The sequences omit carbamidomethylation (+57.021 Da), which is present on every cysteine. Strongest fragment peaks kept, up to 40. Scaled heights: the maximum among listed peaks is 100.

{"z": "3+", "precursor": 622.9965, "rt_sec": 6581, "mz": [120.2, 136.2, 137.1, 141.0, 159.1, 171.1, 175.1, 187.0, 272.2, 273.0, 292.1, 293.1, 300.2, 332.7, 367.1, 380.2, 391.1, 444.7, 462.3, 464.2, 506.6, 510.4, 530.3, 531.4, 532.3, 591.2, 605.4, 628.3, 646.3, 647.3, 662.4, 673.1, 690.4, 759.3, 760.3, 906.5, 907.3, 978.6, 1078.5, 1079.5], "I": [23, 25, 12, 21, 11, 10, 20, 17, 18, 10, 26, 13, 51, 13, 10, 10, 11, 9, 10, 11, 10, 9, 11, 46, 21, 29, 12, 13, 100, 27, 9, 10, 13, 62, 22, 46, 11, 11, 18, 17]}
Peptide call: LWYQVVTAFLDENLR (prob. 99%)
Modified residues: none
Molecular formula: C88H131N21O24
Theoretical neutral mass: 1865.9676 Da
Intensity explained: 71%
Bond coverage: 9 of 14
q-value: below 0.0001
From protein: Peptidase S9, prolyl oligopeptidase (MSMEG_4633, A0R158)
Residues: 638-652
Organism: Mycolicibacterium smegmatis
Neutral mass: 1865.968 Da
Assignments: 175.1 (y1), 531.4 (y4), 646.3 (y5), 759.3 (y6), 380.2 (y6^2), 906.5 (y7), 1078.5 (y9), 300.2 (b2), 591.2 (b4), 690.4 (b5), 628.3 (y5-18), 444.7 (y7-18^2), 272.2 (a2), 662.4 (a5), 120.2 (imm(F)), 136.2 (imm(Y)), 159.1 (imm(W)), 532.3 (y4 isotope), 647.3 (y5 isotope), 760.3 (y6 isotope), 907.3 (y7 isotope)

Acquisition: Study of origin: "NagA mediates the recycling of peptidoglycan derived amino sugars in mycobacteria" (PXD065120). Organism of origin: Mycolicibacterium smegmatis. Conditions of this sample: material: whole cells; medium: Middlebrook 7H9; time: mid-exponential phase (OD600 0.8); genotype: nagA deletion mutant. The peptides result from digestion with trypsin. The mass spectrometer was Orbitrap Fusion. Fragment m/z values are accurate only to about 0.5.